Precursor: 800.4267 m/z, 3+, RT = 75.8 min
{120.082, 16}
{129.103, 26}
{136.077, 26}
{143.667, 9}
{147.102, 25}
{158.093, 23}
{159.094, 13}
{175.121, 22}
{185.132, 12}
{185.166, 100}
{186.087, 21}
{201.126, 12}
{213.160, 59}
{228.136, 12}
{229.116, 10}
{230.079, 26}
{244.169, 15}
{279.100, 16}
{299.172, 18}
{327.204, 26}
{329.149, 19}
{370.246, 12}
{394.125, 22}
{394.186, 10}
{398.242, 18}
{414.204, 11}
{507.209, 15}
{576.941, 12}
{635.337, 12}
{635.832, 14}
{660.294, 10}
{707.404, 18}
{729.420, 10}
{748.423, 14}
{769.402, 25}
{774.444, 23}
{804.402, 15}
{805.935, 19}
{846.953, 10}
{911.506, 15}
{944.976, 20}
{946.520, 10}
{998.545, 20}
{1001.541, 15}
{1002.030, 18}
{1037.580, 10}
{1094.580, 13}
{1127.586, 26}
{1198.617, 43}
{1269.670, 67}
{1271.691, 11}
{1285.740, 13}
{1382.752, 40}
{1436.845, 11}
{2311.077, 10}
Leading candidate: VINALDYDIIAAESHTISQAVR
Assignment confidence: confident
Lower-ranked matches: none found
Chemical formula: C105H171N29O35; Calculated mass: 2398.2492 Da; Precursor mass error: +3.8 ppm; Species: Saccharomyces cerevisiae; Observed mass: 2398.258 Da; Order not shown by the fragments: V1-I2, D6-Y7, T16-V21
Explained peaks:
- 136.08: immonium Y
- 158.09: y1-NH3
- 175.12: y1
- 185.17: a2
- 186.09: internal NA
- 201.13: internal IS
- 213.16: b2
- 228.14: internal IN
- 279.10: internal DY
- 299.17: internal INA
- 327.20: b3
- 370.25: a4
- 394.13: internal DYD
- 398.24: b4
- 414.20: internal NALD
- 507.21: internal LDYD
- 635.34: y12++
- 748.42: y14++
- 774.44: y7
- 804.40: b15-H2O++
- 805.94: y15++
- 911.51: y8
- 944.98: y17++
- 998.55: y9
- 1001.54: y18++
- 1127.59: y10
- 1198.62: y11
- 1269.67: y12
- 1382.75: y13

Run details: The sample comes from Saccharomyces cerevisiae. Experimental condition: material: mitochondria; genotype: fmp40 deletion; method: Orbitrap Exploris 480, DDA positive mode. Protein digestion was performed with trypsin. Fragmentation was carried out by HCD.